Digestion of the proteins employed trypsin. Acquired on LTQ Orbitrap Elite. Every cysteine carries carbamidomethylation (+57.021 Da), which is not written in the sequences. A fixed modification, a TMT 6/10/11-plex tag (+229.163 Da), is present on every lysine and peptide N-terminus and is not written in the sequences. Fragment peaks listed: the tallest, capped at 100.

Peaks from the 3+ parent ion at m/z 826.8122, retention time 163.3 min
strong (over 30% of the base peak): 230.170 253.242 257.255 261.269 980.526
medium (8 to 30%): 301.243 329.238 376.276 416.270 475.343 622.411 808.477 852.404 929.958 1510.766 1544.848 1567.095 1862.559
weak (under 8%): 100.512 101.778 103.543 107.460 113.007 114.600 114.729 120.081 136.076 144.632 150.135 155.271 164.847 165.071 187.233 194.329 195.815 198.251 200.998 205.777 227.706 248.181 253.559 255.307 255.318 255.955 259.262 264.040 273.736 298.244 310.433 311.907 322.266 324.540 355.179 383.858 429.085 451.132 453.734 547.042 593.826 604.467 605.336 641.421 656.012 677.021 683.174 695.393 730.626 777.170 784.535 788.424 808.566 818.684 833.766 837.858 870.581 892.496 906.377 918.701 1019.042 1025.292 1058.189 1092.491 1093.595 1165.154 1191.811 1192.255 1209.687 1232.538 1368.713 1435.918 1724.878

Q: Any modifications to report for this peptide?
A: None to report.

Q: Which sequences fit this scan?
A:
* VSPKVWETLGDGEFVK [almost certain]

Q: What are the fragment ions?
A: 120.081 -> immonium F; 230.170 -> tag ion; 301.243 -> a1; 329.238 -> b1; 376.276 -> y1; 416.270 -> b2; 475.343 -> y2; 622.411 -> y3; 808.477 -> y5; 870.581 -> b4; 980.526 -> y7